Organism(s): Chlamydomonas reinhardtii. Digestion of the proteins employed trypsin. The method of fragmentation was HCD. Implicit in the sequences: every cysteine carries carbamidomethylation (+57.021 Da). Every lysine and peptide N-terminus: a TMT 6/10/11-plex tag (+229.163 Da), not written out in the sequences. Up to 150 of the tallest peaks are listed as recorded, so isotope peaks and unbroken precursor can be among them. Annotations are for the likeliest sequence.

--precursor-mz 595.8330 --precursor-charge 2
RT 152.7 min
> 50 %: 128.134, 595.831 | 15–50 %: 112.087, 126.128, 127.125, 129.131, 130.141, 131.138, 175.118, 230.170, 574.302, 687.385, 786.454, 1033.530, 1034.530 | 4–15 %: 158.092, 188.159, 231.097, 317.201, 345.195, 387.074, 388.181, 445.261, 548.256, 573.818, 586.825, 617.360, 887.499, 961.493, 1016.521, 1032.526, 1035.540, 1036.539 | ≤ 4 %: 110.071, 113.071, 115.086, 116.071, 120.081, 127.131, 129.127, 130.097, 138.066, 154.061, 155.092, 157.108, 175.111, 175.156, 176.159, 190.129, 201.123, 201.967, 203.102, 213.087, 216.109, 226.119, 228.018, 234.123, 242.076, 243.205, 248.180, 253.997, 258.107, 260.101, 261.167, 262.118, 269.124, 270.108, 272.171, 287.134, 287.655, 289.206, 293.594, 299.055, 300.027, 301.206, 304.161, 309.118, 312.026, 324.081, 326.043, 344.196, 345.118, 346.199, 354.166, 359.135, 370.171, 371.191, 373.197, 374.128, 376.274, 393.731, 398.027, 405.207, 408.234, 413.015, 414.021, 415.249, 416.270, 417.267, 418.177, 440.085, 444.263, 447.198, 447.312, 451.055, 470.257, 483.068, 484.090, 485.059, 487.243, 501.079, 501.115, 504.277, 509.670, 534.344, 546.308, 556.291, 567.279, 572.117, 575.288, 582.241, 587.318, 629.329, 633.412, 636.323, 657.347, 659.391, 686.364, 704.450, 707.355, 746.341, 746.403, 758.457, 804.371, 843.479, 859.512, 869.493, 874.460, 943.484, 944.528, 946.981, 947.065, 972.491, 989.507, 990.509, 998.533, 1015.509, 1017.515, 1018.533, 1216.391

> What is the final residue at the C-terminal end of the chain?
Residue: arginine (R).

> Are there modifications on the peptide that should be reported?
None.

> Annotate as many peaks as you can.
p++ = 595.831, reporter ion = 128.134, reporter ion = 130.141, y1+ = 175.118, b4+ = 687.385, b3+ = 574.302, reporter ion = 129.131, reporter ion = 131.138, Imm-R-NH3 = 112.087, reporter ion = 127.125, reporter ion = 126.128, cleaved tag = 230.170, b5+ = 786.454, y5+ = 617.360, b1+ = 317.201, b2+ = 445.261, b6+ = 887.499, internal TE = 231.097, y1-NH3+ = 158.092, p-H2O++ = 586.825, y3-NH3+ = 388.181, y7+ = 874.460, a3+ = 546.308, b6-H2O+ = 869.493, a4+ = 659.391, a5+ = 758.457, y6+ = 746.403, y2-NH3+ = 287.134, a1+ = 289.206, y1-H2O+ = 157.108, y2+ = 304.161, y3+ = 405.207, a2+ = 417.267, internal TE-CO = 203.102, p-NH3++ = 587.318, y4+ = 504.277, reporter ion = 129.127, internal TE-H2O = 213.087, internal QE = 258.107, internal QEL = 371.191, a6+ = 859.512, reporter ion = 127.131, internal VT = 201.123, b3-H2O+ = 556.291, b7-H2O+ = 998.533, internal QELV = 470.257

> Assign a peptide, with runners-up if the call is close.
{"SQELVTER": "99%"}

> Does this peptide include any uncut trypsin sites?
No missed cleavages.

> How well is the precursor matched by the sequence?
The error is +0.7 ppm, given a calculated m/z of 595.8326.

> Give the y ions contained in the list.
y1, y2, y3, y4, y5, y6 and y7.